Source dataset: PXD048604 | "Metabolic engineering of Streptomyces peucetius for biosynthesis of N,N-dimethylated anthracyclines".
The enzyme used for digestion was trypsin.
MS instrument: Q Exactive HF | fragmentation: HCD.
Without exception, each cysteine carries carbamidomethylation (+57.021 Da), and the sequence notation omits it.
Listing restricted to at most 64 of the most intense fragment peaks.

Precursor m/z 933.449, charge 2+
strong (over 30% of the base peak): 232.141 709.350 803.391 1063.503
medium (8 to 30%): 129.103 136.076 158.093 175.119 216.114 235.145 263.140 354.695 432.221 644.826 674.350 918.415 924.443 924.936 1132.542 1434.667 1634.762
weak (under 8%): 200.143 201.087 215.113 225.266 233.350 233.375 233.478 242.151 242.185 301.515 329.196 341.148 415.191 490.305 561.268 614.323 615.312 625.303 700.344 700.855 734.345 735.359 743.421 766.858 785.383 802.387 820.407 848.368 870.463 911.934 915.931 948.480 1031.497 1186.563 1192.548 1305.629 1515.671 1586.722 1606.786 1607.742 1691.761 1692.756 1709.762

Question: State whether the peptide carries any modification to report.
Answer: No, none.

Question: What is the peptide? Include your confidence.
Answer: YVADERTLDELEAEGR (prob. 0.99)

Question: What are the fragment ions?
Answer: 136.076 (imm(Y)) | 158.093 (y1-NH3) | 175.119 (y1) | 201.087 (int. EA) | 215.113 (y2-NH3) | 232.141 (y2) | 235.145 (a2) | 263.140 (b2) | 415.191 (y4-NH3) | 432.221 (y4) | 561.268 (y5) | 644.826 (y11(2+)) | 674.350 (y6) | 700.344 (y12-H2O(2+)) | 709.350 (y12(2+)) | 734.345 (b6) | 766.858 (y13(2+)) | 785.383 (y7-H2O) | 802.387 (y14(2+)) | 803.391 (y7) | 918.415 (y8) | 924.443 (precursor-H2O(2+)) | 924.936 (precursor-NH3(2+)) | 948.480 (b8) | 1031.497 (y9) | 1063.503 (b9) | 1132.542 (y10) | 1192.548 (b10) | 1305.629 (b11) | 1434.667 (b12) | 1515.671 (y13-NH3) | 1586.722 (y14-NH3) | 1634.762 (b14) | 1691.761 (b15) | 1692.756 (b15 13C)

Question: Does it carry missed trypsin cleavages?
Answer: Missed cleavages: 1; C-terminal to R6.